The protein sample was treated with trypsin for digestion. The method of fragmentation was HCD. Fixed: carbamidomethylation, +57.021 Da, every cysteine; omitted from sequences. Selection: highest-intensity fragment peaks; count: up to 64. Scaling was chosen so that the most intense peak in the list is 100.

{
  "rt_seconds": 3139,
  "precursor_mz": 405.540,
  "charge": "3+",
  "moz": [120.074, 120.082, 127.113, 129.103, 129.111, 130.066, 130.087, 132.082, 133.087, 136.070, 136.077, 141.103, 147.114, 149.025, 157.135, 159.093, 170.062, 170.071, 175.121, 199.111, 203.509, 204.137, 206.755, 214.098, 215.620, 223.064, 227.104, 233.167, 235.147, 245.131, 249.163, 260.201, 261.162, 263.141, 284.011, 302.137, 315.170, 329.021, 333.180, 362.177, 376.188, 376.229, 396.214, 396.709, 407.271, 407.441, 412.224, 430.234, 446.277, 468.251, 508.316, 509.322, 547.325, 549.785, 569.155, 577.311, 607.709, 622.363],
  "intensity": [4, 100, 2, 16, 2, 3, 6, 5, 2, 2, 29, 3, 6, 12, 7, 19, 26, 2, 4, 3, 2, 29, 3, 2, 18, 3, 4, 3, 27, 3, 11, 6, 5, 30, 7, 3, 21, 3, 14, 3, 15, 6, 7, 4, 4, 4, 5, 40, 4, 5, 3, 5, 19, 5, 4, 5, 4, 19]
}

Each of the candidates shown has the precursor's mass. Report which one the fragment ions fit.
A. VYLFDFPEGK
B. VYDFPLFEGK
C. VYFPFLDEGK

A fits best.

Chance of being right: 0.90
Ions assigned:
y1 147.11
y2 204.14
y3 333.18
y4 430.23
y4++ 215.62
b2 263.14
b3 376.23
y1-H2O 129.10
y1-NH3 130.09
y3-H2O 315.17
y4-H2O 412.22
b2-H2O 245.13
a2 235.15
internal PE-CO 199.11
internal PE 227.10
internal LF-CO 233.17
internal LF 261.16
internal LFD 376.19
imm(F) 120.08
imm(Y) 136.08